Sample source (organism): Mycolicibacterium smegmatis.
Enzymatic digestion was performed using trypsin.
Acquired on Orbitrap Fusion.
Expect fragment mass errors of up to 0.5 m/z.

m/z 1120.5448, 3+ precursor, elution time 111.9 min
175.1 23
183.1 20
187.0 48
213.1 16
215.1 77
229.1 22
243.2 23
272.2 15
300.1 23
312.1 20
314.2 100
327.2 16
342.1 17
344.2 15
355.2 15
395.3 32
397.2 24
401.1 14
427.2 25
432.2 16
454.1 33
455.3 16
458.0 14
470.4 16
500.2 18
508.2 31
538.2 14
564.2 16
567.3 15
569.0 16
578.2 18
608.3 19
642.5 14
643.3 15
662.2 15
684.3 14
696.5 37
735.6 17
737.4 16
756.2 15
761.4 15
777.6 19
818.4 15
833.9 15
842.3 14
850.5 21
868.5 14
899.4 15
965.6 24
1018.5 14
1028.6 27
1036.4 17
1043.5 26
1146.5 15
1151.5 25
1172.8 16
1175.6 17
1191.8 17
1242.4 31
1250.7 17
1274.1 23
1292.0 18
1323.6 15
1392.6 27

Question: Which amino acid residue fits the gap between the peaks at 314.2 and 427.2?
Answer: Taking the difference yields 113.0, in agreement with leucine or isoleucine (L/I), residue mass 113.1.

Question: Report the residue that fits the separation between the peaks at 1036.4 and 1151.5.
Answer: The spacing of 115.1 matches aspartate (D), whose residue mass is 115.0.

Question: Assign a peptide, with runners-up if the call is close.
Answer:
1) DVVLESAVTTIM[+15.9949]DFEDSVAAVDADDKVLGYR (confident)

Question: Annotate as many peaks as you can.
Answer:
* 175.1 = y1
* 395.3 = y3
* 508.2 = y4
* 850.5 = y7
* 965.6 = y8
* 1036.4 = y9
* 1151.5 = y10
* 1250.7 = y11
* 1392.6 = y13
* 1274.1 = y23^2+
* 1323.6 = y24^2+
* 215.1 = b2
* 314.2 = b3
* 427.2 = b4
* 643.3 = b6
* 833.9 = b15^2+
* 1018.5 = y9-H2O
* 538.2 = b5-H2O
* 187.0 = a2

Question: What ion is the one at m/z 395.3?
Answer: The peak at m/z 395.3 is the ion y3, which here means the last 3 residues (GYR), charge 1+.

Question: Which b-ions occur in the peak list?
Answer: b2, b3, b4, b6 and b15.

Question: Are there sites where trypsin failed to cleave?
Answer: Missed cleavages: 1; C-terminal to K26.

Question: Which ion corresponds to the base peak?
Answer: The ion b3 gives the peak at m/z 314.2; it corresponds to the first 3 residues (DVV), charge 1+.